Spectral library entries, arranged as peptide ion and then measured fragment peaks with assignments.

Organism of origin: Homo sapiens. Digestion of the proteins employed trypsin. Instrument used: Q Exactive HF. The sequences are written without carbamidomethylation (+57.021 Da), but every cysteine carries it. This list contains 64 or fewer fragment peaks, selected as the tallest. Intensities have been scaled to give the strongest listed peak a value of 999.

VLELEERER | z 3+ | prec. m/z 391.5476
	[960.474]=54 y7
	[831.433]=200 y6
	[718.350]=674 y5
	[701.328]=67 y5-NH3
	[700.339]=57 y5-H2O
	[668.372]=46
	[603.322]=257
	[597.338]=574
	[586.294]=32
	[528.253]=51
	[500.284]=114
	[497.218]=206
	[488.295]=352
	[480.741]=45 y7^2+
	[474.268]=39
	[471.737]=201 y7-H2O^2+
	[458.237]=126
	[431.274]=40
	[416.221]=101 y6^2+
	[401.215]=999
	[384.190]=103
	[383.202]=31
	[361.669]=32
	[359.678]=123 y5^2+
	[326.629]=144
	[324.131]=39
	[317.626]=33
	[313.096]=46
	[306.166]=38
	[304.165]=33 y2
	[303.178]=142
	[302.165]=101
	[299.172]=178
	[286.151]=52 y2-H2O
	[244.651]=138
	[243.135]=32
	[229.119]=162
	[227.104]=37
	[225.124]=77
	[215.140]=448
	[213.160]=84 b2
	[201.126]=176
	[197.129]=531
	[186.124]=45
	[185.165]=506 a2
	[185.130]=150
	[183.125]=258
	[175.119]=481 y1
	[173.129]=41
	[169.134]=677
	[169.097]=49
	[159.092]=109
	[158.093]=45 y1-NH3
	[157.134]=317
	[147.113]=91
	[141.103]=38
	[136.076]=93
	[130.086]=60
	[130.065]=57
	[129.102]=286
	[129.066]=78
	[120.081]=115
	[112.087]=130 imm(R-NH3)
	[110.071]=109
Estimated confidence: high